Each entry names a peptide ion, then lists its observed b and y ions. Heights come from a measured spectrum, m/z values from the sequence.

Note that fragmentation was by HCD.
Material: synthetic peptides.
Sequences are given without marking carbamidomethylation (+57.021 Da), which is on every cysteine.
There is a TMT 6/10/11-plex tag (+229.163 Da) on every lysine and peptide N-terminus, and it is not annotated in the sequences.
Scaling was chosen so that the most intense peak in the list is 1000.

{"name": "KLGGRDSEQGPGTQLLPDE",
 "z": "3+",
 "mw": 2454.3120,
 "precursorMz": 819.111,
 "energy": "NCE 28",
 "peaks": [[263.087, 90, "y(2)"], [360.140, 1000, "y(3)"], [473.224, 100, "y(4)"], [543.345, 50, "b(6)^2"], [651.383, 30, "b(8)^2"], [715.412, 40, "b(9)^2"], [743.923, 30, "b(10)^2"], [820.960, 20, "b(12)^2"], [871.484, 50, "b(13)^2"], [935.513, 210, "b(14)^2"], [992.055, 400, "b(15)^2"], [1048.597, 640, "b(16)^2"]]}

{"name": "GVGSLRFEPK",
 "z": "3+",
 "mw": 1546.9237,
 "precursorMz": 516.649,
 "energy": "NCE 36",
 "peaks": [[237.168, 160, "y(2)^2"], [287.192, 50, "b(1)"], [376.276, 180, "y(1)"], [386.260, 130, "b(2)"], [400.253, 260, "b(6)^2"], [443.282, 60, "b(3)"], [473.328, 1000, "y(2)"], [473.787, 40, "b(7)^2"], [509.816, 20, "y(6)^2"], [530.314, 270, "b(4)"], [538.309, 480, "b(8)^2"], [581.843, 70, "y(8)^2"], [602.371, 90, "y(3)"], [631.377, 60, "y(9)^2"], [643.398, 130, "b(5)"], [749.440, 210, "y(4)"]]}

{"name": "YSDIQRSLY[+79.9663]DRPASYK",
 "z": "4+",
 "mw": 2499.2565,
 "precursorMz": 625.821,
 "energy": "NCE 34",
 "peaks": [[270.173, 20, "y(2)^2"], [376.276, 230, "y(1)"], [393.234, 30, "b(1)"], [397.734, 60, "y(5)^2"], [475.785, 430, "y(6)^2"], [480.266, 20, "b(2)"], [496.772, 160, "b(6)^2"], [533.298, 30, "y(7)^2"], [539.339, 110, "y(2)"], [555.617, 40, "y(11)^3"], [569.608, 240, "b(11)^3"], [595.292, 810, "b(3)"], [596.830, 70, "b(8)^2"], [598.303, 60, "y(12)^3"], [635.998, 1000, "y(13)^3"], [654.649, 20, "b(14)^3"], [654.813, 80, "y(8)^2"], [697.408, 40, "y(4)"], [703.351, 40, "y(15)^3"], [708.377, 90, "b(4)"], [711.355, 100, "y(9)^2"], [718.345, 40, "b(9)^2"], [754.871, 160, "y(10)^2"], [775.858, 150, "b(10)^2"], [794.461, 120, "y(5)"], [836.435, 40, "b(5)"]]}

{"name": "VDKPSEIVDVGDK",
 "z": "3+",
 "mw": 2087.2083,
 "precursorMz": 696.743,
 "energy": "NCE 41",
 "peaks": [[329.239, 170, "b(1)"], [376.276, 800, "y(1)"], [401.265, 170, "b(3)^2"], [444.266, 710, "b(2)"], [449.792, 40, "b(4)^2"], [491.303, 110, "y(2)"], [493.308, 150, "b(5)^2"], [548.324, 470, "y(3)"], [557.829, 1000, "b(6)^2"], [614.371, 260, "b(7)^2"], [647.393, 530, "y(4)"], [663.905, 110, "b(8)^2"], [721.419, 560, "b(9)^2"], [762.419, 290, "y(5)"], [770.953, 30, "b(10)^2"], [799.464, 20, "b(11)^2"], [801.523, 80, "b(3)"], [822.982, 110, "y(11)^2"], [856.977, 40, "b(12)^2"], [861.488, 170, "y(6)"], [880.496, 30, "y(12)^2"], [974.572, 70, "y(7)"], [985.608, 10, "b(5)"], [1103.615, 20, "y(8)"], [1114.651, 90, "b(6)"], [1190.647, 20, "y(9)"], [1227.735, 30, "b(7)"], [1287.699, 140, "y(10)"], [1326.803, 10, "b(8)"], [1441.830, 50, "b(9)"]]}

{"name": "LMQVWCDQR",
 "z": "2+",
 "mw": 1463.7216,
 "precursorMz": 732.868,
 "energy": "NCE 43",
 "peaks": [[175.119, 270, "y(1)"], [303.178, 1000, "y(2)"], [343.254, 360, "b(1)"], [418.204, 30, "y(3)"], [474.295, 280, "b(2)"], [578.235, 30, "y(4)"], [602.353, 480, "b(3)"], [701.422, 170, "b(4)"], [764.314, 40, "y(5)"], [863.383, 30, "y(6)"], [887.501, 20, "b(5)"], [991.441, 10, "y(7)"], [1122.482, 30, "y(8)"], [1162.559, 20, "b(7)"]]}

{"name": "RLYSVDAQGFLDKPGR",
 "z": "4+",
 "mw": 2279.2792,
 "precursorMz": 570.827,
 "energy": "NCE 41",
 "peaks": [[175.119, 200, "y(1)"], [193.639, 110, "b(1)^2"], [232.140, 20, "y(2)"], [250.181, 30, "b(2)^2"], [329.193, 300, "y(3)"], [331.713, 30, "b(3)^2"], [343.729, 1000, "y(4)^2"], [375.229, 130, "b(4)^2"], [386.271, 50, "b(1)"], [401.243, 70, "y(5)^2"], [424.763, 50, "b(5)^2"], [457.785, 80, "y(6)^2"], [482.277, 990, "b(6)^2"], [499.355, 10, "b(2)"], [517.795, 170, "b(7)^2"], [531.319, 120, "y(7)^2"], [559.830, 260, "y(8)^2"], [581.825, 190, "b(8)^2"], [610.335, 280, "b(9)^2"], [623.859, 70, "y(9)^2"], [651.372, 30, "b(13)^3"], [659.377, 170, "y(10)^2"], [662.419, 20, "b(3)"], [683.869, 50, "b(10)^2"], [686.451, 70, "y(4)"], [702.730, 20, "b(15)^3"], [716.891, 80, "y(11)^2"], [740.411, 20, "b(11)^2"], [749.451, 40, "b(4)"], [766.425, 20, "y(12)^2"], [797.925, 70, "b(12)^2"], [801.478, 40, "y(5)"], [809.941, 10, "y(13)^2"], [848.519, 20, "b(5)"], [914.562, 20, "y(6)"], [963.546, 170, "b(6)"], [1034.583, 40, "b(7)"], [1118.652, 30, "y(8)"], [1162.642, 30, "b(8)"], [1219.663, 40, "b(9)"]]}

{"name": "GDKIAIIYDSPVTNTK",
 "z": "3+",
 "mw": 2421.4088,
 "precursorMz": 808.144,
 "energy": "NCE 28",
 "peaks": [[376.276, 140, "y(1)"], [380.242, 30, "b(3)^2"], [402.219, 100, "b(2)"], [436.784, 90, "b(4)^2"], [444.771, 370, "y(6)^2"], [472.302, 350, "b(5)^2"], [477.323, 140, "y(2)"], [488.287, 100, "y(7)^2"], [528.845, 740, "b(6)^2"], [585.387, 830, "b(7)^2"], [591.366, 180, "y(3)"], [627.332, 20, "y(9)^2"], [666.918, 360, "b(8)^2"], [692.414, 340, "y(4)"], [724.432, 1000, "b(9)^2"], [767.948, 650, "b(10)^2"], [791.482, 80, "y(5)"], [816.474, 60, "b(11)^2"], [866.008, 140, "b(12)^2"], [872.561, 10, "b(4)"], [888.535, 280, "y(6)"], [916.532, 40, "b(13)^2"], [943.598, 20, "b(5)"], [973.554, 20, "b(14)^2"], [975.567, 180, "y(7)"], [1011.106, 20, "y(14)^2"], [1024.077, 20, "b(15)^2"], [1056.682, 30, "b(6)"], [1090.594, 90, "y(8)"], [1169.766, 30, "b(7)"], [1253.657, 70, "y(9)"], [1366.742, 20, "y(10)"], [1447.856, 10, "b(9)"]]}

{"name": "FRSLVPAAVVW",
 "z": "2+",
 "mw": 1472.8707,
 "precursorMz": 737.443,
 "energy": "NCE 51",
 "peaks": [[205.097, 651, "y(1)"], [304.166, 61, "y(2)"], [377.239, 303, "b(1)"], [416.766, 409, "b(5)^2"], [465.292, 1000, "b(6)^2"], [500.811, 455, "b(7)^2"], [533.340, 303, "b(2)"], [536.329, 76, "b(8)^2"], [620.372, 242, "b(3)"], [733.456, 394, "b(4)"], [832.524, 455, "b(5)"], [929.577, 91, "b(6)"], [1000.614, 288, "b(7)"], [1071.651, 91, "b(8)"]]}

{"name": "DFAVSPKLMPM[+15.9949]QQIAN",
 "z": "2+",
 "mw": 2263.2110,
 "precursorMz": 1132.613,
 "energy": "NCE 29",
 "peaks": [[133.061, 42, "y(1)"], [345.197, 484, "b(1)"], [492.266, 211, "b(2)"], [563.303, 484, "b(3)"], [658.903, 358, "b(8)^2"], [662.371, 642, "b(4)"], [724.423, 958, "b(9)^2"], [749.403, 568, "b(5)"], [772.949, 74, "b(10)^2"], [817.387, 274, "y(7)"], [846.456, 179, "b(6)"], [910.496, 326, "b(12)^2"], [948.428, 53, "y(8)"], [960.518, 200, "y(15)^2"], [974.525, 1000, "b(13)^2"], [1031.068, 811, "b(14)^2"], [1066.586, 790, "b(15)^2"], [1203.714, 168, "b(7)"], [1316.798, 295, "b(8)"], [1447.838, 558, "b(9)"], [1515.823, 63, "y(11)"], [1602.854, 105, "y(12)"]]}